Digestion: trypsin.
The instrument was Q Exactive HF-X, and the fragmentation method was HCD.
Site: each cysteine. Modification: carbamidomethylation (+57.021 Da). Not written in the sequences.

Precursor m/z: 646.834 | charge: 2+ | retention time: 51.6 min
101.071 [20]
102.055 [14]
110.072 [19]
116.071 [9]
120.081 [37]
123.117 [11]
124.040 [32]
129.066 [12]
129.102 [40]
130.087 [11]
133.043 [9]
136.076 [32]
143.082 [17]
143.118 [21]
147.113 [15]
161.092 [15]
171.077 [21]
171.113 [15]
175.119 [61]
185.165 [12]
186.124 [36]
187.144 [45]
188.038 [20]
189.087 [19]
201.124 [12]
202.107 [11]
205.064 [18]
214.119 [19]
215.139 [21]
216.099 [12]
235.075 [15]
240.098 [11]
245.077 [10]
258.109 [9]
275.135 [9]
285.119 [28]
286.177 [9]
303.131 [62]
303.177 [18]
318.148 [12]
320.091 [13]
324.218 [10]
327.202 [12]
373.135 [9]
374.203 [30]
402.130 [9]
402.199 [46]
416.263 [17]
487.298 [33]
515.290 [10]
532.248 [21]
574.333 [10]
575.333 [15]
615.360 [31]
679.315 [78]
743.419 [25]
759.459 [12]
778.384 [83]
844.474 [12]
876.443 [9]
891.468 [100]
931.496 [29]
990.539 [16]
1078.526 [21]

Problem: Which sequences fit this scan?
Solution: STNVLVFENNR
Certainty: 99%
Alternatives: -

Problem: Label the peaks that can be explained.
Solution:
102.055 E immonium
120.081 F immonium
161.092 a2
171.077 b2-H2O
175.119 y1
186.124 int NV-CO
189.087 b2
214.119 int NV
216.099 int TN
275.135 a3
285.119 b3-H2O
303.131 b3
327.202 int NVL
374.203 a4
402.199 b4
532.248 y4
679.315 y5
778.384 y6
891.468 y7
990.539 y8
Apparently also in the isolation window: GM(+15.99)DEQLGIM(+15.99)STQQALQR [z=3] - b2 205.064, y2 303.177, b3 320.091, y3 416.263, y4 487.298, y5 615.360, y6 743.419, y8 931.496, y9 1078.526